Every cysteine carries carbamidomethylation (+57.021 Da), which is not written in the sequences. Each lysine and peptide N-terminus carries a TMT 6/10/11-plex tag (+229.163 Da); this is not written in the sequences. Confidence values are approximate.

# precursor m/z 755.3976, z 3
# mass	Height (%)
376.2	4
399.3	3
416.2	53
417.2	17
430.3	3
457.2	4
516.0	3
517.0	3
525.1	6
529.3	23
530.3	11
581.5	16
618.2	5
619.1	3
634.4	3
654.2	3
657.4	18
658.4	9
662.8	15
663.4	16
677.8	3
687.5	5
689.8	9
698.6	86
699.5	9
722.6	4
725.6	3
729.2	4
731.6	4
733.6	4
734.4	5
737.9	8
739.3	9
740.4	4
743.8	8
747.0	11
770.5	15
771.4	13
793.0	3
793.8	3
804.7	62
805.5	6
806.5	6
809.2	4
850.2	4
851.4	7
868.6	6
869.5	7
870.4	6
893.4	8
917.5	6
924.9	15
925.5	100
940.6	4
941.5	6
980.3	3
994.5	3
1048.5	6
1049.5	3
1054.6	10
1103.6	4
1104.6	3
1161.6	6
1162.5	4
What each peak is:
* 416.2 = y4
* 529.3 = y5 +I
* 657.4 = y6 +Q
* 770.5 = y7 +I
* 869.5 = y8 +V
* 940.6 = y9 +A
* 1103.6 = y10 +Y
* 430.3 = b2 +SI
* 634.4 = b4 +GM(+15.99)
* 1048.5 = b8
* 1161.6 = b9 +I
* 581.5 = b9²⁺
* 662.8 = b10²⁺ +Y
* 698.6 = b11²⁺ +A
* 804.7 = b13²⁺ +VI
* 924.9 = b15²⁺ +QI
* 417.2 = y4 iso1
* 530.3 = y5 iso1
* 658.4 = y6 iso1
* 1049.5 = b8 iso1
* 1104.6 = y10 iso1
* 1162.5 = b9 iso1
Best candidate: SIGM(+15.99)DPSDIYAVIQIPGSR
P(correct): 99%
Mods: oxidation on M4; Molecular formula: C96[13C]4H163N24[15N]O32S; Calculated mass: 2263.1721 Da; Precursor error: -0.5 ppm; Bond coverage: 10 of 18; Protein match: Zinc finger CCHC domain-containing protein 3 (ZCCHC3, Q9NUD5); Stretches of unproven order: S1-I2, G3-M4, D5-D8, P16-R19

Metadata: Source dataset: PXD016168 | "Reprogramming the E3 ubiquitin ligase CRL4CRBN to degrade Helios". The sample is from Homo sapiens. Peptides were generated by digestion with trypsin. The measurements used Orbitrap Fusion Lumos as the mass spectrometer and CID for fragmentation. MS2 resolution: low (0.5 m/z tolerance).